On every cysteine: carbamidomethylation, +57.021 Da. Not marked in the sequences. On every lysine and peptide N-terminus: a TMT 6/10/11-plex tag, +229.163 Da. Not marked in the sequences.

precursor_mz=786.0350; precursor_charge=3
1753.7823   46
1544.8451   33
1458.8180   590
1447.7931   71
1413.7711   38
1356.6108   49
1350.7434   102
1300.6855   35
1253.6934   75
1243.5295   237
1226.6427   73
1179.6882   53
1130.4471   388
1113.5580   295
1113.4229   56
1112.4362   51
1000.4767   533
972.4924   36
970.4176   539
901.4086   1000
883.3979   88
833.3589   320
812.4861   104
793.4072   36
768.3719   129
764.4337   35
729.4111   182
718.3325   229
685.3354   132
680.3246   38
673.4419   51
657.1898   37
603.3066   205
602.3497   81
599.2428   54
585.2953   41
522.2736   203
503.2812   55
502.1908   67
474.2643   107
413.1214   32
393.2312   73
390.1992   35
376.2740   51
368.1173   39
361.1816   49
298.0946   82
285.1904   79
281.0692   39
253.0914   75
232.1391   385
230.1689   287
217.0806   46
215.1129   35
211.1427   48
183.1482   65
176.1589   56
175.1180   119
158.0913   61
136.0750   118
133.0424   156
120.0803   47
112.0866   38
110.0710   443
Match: YEYTDVLLCHDDELEGR
Estimated confidence: very strong
Modifications: only the fixed ones
Molecular formula: C99[13C]4H155N24[15N]O36S
Calculated monoisotopic mass: 2355.0892 Da
Mass error: -2.5 ppm
Share of listed intensity explained: 75%
Backbone bonds with an ion: 15 of 16
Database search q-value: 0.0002
Protein match: uS12 prolyl 3-hydroxylase (NEMVEDRAFT_v1g162587, A7RTS5)
Protein positions: 153-169
Protein's organism: Nematostella vectensis
Fragment matches:
110.0710  immonium H
112.0866  immonium R-NH3
133.0424  immonium C(cam)
136.0750  immonium Y
158.0913  y1-NH3
175.1180  y1
215.1129  y2-NH3
217.0806  internal-TD
230.1689  intact tag
232.1391  y2
253.0914  internal-HD
298.0946  internal-CH
361.1816  y3
368.1173  internal-HDD
393.2312  b1
413.1214  internal-CHD
474.2643  y4
522.2736  b2
585.2953  y5-H2O
603.3066  y5
685.3354  b3
718.3325  y6
768.3719  b4-H2O
833.3589  y7
883.3979  b5-H2O
901.4086  b5
970.4176  y8
1000.4767  b6
1112.4362  y9-H2O
1113.4229  y9-NH3
1113.5580  b7
1130.4471  y9
1226.6427  b8
1243.5295  y10
1356.6108  y11
1753.7823  b12

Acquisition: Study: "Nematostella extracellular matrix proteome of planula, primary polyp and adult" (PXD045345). Sample from Nematostella vectensis. Recorded for this sample: material: decellularized mesoglea (extracellular matrix). Enzymatic digestion was performed using trypsin. Recorded on Q Exactive.